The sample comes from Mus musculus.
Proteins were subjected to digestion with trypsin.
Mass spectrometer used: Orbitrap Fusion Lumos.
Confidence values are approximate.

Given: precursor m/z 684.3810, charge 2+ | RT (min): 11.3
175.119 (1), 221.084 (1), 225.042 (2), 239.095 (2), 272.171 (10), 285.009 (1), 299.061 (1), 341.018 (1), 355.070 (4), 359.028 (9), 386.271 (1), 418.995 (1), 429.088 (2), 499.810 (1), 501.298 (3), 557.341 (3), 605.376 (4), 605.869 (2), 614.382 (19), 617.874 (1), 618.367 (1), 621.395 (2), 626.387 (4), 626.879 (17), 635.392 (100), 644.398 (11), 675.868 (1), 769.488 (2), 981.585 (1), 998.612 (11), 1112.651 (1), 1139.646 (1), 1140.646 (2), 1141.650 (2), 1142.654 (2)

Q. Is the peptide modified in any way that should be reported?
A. Yes, it has a TMT 6/10/11-plex tag on the N-terminus, a TMT 6/10/11-plex tag on K3 and phosphorylation on S5.

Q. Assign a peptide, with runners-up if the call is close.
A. (tmt)-RDK(tmt)AS(ph)PR
Probability: 99%

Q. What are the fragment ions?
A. 175.119 y1, 272.171 y2, 386.271 b1, 501.298 b2, 769.488 y5-H3PO4, 998.612 b5-H3PO4, 499.810 b5-H3PO4++, 635.392 parent-H3PO4++, 675.868 parent-NH3++

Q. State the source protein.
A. Translocon-associated protein subunit alpha (Ssr1, A0A286YCT4), residues 269 to 275.